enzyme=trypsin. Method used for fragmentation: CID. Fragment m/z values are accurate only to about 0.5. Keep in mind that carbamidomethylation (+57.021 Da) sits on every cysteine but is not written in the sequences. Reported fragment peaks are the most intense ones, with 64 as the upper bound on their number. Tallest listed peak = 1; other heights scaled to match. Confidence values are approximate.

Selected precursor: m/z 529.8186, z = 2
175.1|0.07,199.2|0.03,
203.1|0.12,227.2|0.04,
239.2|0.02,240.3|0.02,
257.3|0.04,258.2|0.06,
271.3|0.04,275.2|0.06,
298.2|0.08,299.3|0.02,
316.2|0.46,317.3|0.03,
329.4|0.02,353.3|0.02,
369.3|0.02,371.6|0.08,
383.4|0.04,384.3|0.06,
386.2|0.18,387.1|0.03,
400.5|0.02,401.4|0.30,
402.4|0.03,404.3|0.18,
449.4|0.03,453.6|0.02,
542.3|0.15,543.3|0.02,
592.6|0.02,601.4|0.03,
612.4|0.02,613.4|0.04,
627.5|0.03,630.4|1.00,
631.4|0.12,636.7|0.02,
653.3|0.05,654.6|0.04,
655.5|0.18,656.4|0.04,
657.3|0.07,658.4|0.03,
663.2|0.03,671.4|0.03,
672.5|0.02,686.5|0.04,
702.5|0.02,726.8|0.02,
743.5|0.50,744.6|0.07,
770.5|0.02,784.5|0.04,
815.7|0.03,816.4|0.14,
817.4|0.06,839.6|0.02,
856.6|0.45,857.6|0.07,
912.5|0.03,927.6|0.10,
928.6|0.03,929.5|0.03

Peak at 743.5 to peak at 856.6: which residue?
That is a gap of 113.1, so it matches leucine or isoleucine (L/I) (residue mass 113.1).

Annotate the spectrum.
275.2 y(2) +QK
404.3 y(3) +E
630.4 y(5) +LI
743.5 y(6) +I
856.6 y(7) +L
927.6 y(8) +A
203.1 b(2) +MA
316.2 b(3) +L
542.3 b(5) +IL
655.5 b(6) +I
784.5 b(7) +E
912.5 b(8) +Q
257.3 y(2)-H2O
258.2 y(2)-NH3
386.2 y(3)-H2O
612.4 y(5)-H2O
613.4 y(5)-NH3
839.6 y(7)-NH3
298.2 b(3)-H2O
175.1 a(2)
401.4 a(4)
387.1 y(3)-H2O 13C
543.3 b(5) 13C
631.4 y(5) 13C
656.4 b(6) 13C
744.6 y(6) 13C
857.6 y(7) 13C
928.6 y(8) 13C

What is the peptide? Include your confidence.
MALILIEQK
Estimated confidence: 99%

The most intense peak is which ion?
The ion observed at m/z 630.4 is y(5). It represents the last 5 residues (LIEQK), charge 1+.

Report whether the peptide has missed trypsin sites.
None.